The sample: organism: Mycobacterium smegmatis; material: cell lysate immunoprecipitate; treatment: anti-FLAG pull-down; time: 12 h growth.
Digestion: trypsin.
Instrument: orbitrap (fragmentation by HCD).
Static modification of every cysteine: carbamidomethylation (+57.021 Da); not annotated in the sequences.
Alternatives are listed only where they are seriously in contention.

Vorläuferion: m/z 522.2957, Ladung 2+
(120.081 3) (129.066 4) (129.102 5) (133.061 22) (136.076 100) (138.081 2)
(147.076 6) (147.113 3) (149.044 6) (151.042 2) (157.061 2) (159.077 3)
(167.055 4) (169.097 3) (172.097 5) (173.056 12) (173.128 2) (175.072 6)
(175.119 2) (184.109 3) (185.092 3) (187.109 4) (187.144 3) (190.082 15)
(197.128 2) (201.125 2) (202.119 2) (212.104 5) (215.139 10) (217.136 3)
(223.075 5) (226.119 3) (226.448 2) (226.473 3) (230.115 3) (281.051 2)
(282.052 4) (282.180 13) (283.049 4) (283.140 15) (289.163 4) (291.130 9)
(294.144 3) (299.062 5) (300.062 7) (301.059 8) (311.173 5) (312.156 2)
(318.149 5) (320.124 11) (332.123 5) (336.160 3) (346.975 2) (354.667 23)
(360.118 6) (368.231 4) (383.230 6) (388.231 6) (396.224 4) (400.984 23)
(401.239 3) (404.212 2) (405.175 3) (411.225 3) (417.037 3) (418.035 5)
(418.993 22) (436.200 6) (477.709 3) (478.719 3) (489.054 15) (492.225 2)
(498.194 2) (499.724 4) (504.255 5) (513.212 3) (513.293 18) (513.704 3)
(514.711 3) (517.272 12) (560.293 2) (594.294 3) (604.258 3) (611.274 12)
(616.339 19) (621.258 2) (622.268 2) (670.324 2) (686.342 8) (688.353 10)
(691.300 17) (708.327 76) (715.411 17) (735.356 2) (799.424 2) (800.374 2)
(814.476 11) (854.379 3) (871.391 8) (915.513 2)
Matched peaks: y1 175.119, a2 202.119, b2-H2O 212.104, b2 230.115, y3 289.163, b3-H2O 311.173, b3-NH3 312.156, y4 388.231, b4-NH3 411.225, p-H2O^2 513.293, y5 517.272, y6 616.339, y7 715.411, y8 814.476, y9 915.513
Proposed sequence: QTVVVEVGGR (confidence 0.90)
Mods: none; Molecular formula: C44H78N14O15; Calculated monoisotopic mass: 1042.5771 Da; Share of listed intensity explained: 15%; Bond coverage: 8 of 9; Measured neutral mass: 1042.577 Da; Order not fixed by the main ion series: none